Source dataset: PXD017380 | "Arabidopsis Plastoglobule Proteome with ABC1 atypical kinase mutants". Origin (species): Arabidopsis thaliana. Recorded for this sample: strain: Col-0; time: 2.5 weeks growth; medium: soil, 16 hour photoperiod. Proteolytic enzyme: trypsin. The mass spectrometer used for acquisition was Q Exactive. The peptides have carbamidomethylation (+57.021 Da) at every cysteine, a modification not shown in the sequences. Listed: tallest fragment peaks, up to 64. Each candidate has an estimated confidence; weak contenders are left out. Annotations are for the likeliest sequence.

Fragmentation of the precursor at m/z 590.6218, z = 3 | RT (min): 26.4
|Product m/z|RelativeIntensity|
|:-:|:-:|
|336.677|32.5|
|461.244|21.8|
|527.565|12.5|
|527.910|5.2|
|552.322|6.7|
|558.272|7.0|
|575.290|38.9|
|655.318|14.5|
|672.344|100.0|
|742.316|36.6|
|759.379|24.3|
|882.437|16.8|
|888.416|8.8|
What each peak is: y6(2+) (336.677), y4 (461.244), b4 (552.322), y5-17 (558.272), y5 (575.290), b11(2+) (655.318), y6 (672.344), y7 (759.379), b7 (882.437), y8 (888.416)
Possible identities:
1. FYKINTDESPNTANR, 0.90
Calculated mass: 1768.8380 Da | Precursor neutral mass: 1768.844 Da | Stretches of unproven order: F1-I4, N5-D7, T12-R15